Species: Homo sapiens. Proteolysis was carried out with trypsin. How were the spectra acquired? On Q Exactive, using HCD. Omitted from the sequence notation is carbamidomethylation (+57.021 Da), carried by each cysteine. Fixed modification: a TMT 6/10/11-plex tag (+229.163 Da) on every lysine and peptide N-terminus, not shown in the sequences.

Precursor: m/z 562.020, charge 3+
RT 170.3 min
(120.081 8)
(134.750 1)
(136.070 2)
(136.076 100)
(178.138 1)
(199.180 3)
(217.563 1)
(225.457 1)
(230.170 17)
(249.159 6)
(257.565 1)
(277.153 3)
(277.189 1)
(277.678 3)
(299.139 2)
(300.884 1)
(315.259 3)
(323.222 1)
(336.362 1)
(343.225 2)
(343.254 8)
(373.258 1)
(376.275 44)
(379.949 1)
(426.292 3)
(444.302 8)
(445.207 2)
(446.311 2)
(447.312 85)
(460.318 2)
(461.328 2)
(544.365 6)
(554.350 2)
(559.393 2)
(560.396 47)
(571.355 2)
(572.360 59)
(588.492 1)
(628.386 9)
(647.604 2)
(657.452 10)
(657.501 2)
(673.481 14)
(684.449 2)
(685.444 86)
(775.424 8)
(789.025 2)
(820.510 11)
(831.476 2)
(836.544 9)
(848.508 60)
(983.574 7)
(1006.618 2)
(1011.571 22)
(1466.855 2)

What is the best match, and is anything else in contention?
#1 LTQLYYLLAK	firm

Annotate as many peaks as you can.
136.076  imm. Y
230.170  cleaved tag
249.159  int(LY-CO)
277.153  int(LY)
315.259  a1
343.254  b1
376.275  y1
426.292  b2-H2O
444.302  b2
447.312  y2
544.365  a3
554.350  b3-H2O
560.396  y3
572.360  b3
657.452  a4
673.481  y4
685.444  b4
820.510  a5
831.476  b5-NH3
836.544  y5
848.508  b5
983.574  a6
1011.571  b6

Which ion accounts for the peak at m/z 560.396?
m/z 560.396 is assigned as y3, that is, the last 3 residues (LAK), charge 1+.

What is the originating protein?
ADP-ribosylhydrolase ARH1 (ADPRH, P54922), residues 76 to 85.

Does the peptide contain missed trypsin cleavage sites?
No.

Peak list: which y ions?
y1, y2, y3, y4 and y5.